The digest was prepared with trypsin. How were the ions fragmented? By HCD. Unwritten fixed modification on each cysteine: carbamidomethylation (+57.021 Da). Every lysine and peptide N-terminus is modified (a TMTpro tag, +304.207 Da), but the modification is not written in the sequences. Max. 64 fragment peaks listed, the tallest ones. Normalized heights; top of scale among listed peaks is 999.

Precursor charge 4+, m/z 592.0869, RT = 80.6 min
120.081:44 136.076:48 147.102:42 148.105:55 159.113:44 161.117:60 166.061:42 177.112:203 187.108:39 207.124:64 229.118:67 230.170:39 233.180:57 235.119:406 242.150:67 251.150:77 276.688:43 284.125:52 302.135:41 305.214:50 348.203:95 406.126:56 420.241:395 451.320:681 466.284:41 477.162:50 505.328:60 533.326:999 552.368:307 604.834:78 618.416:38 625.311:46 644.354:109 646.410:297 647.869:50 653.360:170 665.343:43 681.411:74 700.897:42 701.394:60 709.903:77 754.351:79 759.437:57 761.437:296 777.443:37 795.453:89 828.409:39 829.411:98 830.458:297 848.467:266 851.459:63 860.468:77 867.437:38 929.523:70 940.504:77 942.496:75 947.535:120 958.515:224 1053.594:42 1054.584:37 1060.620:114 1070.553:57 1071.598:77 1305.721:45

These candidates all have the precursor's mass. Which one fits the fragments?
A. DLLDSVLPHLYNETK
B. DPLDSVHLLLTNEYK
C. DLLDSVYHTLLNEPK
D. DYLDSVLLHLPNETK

A
Matched b and y fragment ions: 21 for A, 5 for B, 10 for C and 6 for D.

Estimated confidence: confident, 99%
Annotated peaks:
- 451.320: y1+
- 552.368: y2+
- 276.688: y2++
- 681.411: y3+
- 795.453: y4+
- 958.515: y5+
- 1071.598: y6+
- 604.834: y7++
- 1305.721: y8+
- 653.360: y8++
- 709.903: y9++
- 759.437: y10++
- 860.468: y12++
- 420.241: b1+
- 533.326: b2+
- 646.410: b3+
- 761.437: b4+
- 848.467: b5+
- 947.535: b6+
- 1060.620: b7+
- 647.869: b9++
- 777.443: y4-H2O+
- 940.504: y5-H2O+
- 1053.594: y6-H2O+
- 1054.584: y6-NH3+
- 644.354: y8-H2O++
- 700.897: y9-H2O++
- 701.394: y9-NH3++
- 851.459: y12-H2O++
- 830.458: b5-H2O+
- 929.523: b6-H2O+
- 505.328: a2+
- 618.416: a3+
- 159.113: int. SV-CO
- 187.108: int. SV
- 207.124: int. PH-CO
- 229.118: int. LD
- 235.119: int. PH
- 251.150: int. HL
- 284.125: int. DSV-H2O
- 302.135: int. DSV
- 348.203: int. LPH
- 625.311: int. PHLYN
- 754.351: int. PHLYNE
- 136.076: imm Y
- 305.214: whole tag